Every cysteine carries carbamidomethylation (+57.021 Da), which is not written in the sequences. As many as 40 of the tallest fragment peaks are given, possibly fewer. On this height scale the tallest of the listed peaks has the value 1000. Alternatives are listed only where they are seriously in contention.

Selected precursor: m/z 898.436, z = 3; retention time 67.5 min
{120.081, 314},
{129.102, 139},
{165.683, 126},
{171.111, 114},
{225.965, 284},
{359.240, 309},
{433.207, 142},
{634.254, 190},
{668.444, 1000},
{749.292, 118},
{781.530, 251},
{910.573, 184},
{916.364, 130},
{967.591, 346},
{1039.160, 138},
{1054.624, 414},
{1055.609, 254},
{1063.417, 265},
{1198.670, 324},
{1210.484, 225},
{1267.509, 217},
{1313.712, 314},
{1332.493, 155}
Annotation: 668.444 = y6, 1054.624 = y10, 967.591 = y9, 1198.670 = y12, 1313.712 = y13, 120.081 = F immonium, 359.240 = y3, 1063.417 = b9, 781.530 = y7, 1210.484 = b10, 1267.509 = b11, 634.254 = b11²⁺, 910.573 = y8, 433.207 = FGLD internal, 916.364 = b8-H2O, 171.111 = GL internal
Interpretation: NM(ox)FSHDVSEFGLDGSSGELPLVAIR (strong)
Modifications: oxidation on M2 | Calculated mass: 2692.2803 Da | Intensity explained: 80% | Measured neutral mass: 2692.286 Da | Order not shown by the fragments: N1-E9, G14-S15, P20-V22, A23-R25

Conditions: In terms of species, the sample is from Scophthalmus maximus. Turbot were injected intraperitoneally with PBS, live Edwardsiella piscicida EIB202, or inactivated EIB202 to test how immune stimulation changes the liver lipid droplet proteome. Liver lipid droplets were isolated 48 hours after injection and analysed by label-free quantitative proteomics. Recorded for this sample: material: liver lipid droplets; time: 48 hours post-injection; treatment: PBS injection (control). Cleavage enzyme: trypsin. Fragmentation by HCD; spectra measured on Q Exactive HF.